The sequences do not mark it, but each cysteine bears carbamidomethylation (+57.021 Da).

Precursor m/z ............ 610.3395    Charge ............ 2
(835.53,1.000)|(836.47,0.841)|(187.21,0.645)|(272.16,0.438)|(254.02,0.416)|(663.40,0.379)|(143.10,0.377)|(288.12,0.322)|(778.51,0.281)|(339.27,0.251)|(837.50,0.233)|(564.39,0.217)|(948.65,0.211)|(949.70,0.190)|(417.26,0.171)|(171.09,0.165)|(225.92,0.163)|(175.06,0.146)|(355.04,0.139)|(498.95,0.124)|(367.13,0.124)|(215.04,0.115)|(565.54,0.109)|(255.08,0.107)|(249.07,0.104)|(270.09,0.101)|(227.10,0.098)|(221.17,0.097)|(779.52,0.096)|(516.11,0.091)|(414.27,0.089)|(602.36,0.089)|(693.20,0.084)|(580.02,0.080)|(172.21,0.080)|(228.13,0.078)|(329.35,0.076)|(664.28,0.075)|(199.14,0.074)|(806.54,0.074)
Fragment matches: 175.06 y1 +R, 288.12 y2 +I, 417.26 y3 +E, 564.39 y4 +F, 663.40 y5 +V, 778.51 y6 +D, 835.53 y7 +G, 948.65 y8 +L, 171.09 b2 +GL, 272.16 b3 +T, 270.09 y2-H2O, 254.02 b3-H2O, 367.13 b4-H2O, 143.10 a2, 414.27 a5, 565.54 y4 iso1, 664.28 y5 iso1, 779.52 y6 iso1
Likeliest peptide: GLTLGDVFEIR
Estimated probability: 99%
Modified residues: none
Calculated monoisotopic mass: 1218.6608 Da
Matched intensity: 55%
Cleavages seen: 9 of 10
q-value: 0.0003
Precursor neutral mass: 1218.664 Da
Residues the ladder does not order: G1-L2

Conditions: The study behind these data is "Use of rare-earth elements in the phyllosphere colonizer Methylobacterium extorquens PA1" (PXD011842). The sample is from Methylorubrum extorquens PA1. Conditions of this sample: strain: PA1; material: bacterial cells. Enzyme: trypsin. Instrument: Orbitrap Fusion, HCD. Fragment tolerance: 0.5 m/z.